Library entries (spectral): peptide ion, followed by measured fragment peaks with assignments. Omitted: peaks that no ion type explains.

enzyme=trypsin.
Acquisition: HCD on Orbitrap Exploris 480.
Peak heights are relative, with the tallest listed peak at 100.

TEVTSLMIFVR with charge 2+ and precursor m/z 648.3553
120.080 72 immonium F
173.128 16 internal VT-CO
175.117 35 y(1)
201.122 28 internal VT
203.101 48 a(2)
231.095 100 b(2)
330.161 13 b(3)
534.337 14 y(4)
665.373 30 y(5)
744.363 14 b(7)-H2O
778.459 20 y(6)
865.493 41 y(7)
966.537 88 y(8)
1065.612 61 y(9)
Confidence in the match: 99%